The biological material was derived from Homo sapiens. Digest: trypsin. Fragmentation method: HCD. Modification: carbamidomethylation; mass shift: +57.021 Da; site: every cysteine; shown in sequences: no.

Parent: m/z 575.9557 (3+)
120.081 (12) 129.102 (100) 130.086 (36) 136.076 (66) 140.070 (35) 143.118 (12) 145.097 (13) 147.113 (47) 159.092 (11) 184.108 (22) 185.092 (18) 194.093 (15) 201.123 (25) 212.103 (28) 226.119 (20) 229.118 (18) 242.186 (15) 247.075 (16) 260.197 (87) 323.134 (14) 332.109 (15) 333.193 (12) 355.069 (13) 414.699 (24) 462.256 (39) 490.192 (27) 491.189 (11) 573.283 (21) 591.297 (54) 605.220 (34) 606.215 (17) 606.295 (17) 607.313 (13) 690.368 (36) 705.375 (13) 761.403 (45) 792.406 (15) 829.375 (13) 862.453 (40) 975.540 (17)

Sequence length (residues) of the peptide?
Residues: 15.

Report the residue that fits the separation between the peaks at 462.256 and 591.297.
Gap of 129.041 observed, consistent with residue mass 129.043 for glutamate (E).

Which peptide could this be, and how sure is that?
QTYDDKLTAVESDLK, probability 0.99

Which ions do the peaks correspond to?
{"129.10": "y1-H2O", "130.09": "y1-NH3", "136.08": "imm Y", "147.11": "y1", "201.12": "internal-VE-CO", "212.10": "b2-H2O", "229.12": "internal-VE", "242.19": "y2-H2O", "260.20": "y2", "332.11": "internal-ESD", "462.26": "y4", "490.19": "b4-H2O", "573.28": "y5-H2O", "591.30": "y5", "605.22": "b5-H2O", "690.37": "y6", "761.40": "y7", "862.45": "y8", "975.54": "y9"}

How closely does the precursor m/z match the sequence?
The calculated value is m/z 575.9562, and the resulting error is -0.9 ppm.